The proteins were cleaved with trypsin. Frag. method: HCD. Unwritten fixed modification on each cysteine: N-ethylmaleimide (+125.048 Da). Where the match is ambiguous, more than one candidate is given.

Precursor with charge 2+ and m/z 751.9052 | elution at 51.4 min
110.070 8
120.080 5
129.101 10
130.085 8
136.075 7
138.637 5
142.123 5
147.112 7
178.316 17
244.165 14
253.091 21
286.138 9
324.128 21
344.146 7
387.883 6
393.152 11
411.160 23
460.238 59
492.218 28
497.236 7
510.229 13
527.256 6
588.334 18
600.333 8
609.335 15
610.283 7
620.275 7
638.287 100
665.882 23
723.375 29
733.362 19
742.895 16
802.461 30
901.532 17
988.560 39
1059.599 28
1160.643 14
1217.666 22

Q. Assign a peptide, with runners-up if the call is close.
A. GDIGTASVTLKPTDK
Certainty: 99%

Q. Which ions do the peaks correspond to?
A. y1-18 at 129.101; y1-17 at 130.085; y1 at 147.112; b3 at 286.138; y4 at 460.238; b6-18 at 497.236; y5 at 588.334; y12-18(2+) at 600.333; y12(2+) at 609.335; y13(2+) at 665.882; precursor-18(2+) at 742.895; y7 at 802.461; y8 at 901.532; y9 at 988.560; y10 at 1059.599; y11 at 1160.643; y12 at 1217.666

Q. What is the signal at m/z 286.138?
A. Ion: b3. m/z: 286.138. Corresponds to the first 3 residues (GDI), charge 1+.

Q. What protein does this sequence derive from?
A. DNA sliding clamp PCNA (AAT19DRAFT_16318, A0A2T0A2Z8, Rhodotorula toruloides), residues 173 to 187 (other genes whose proteins hold it: 3).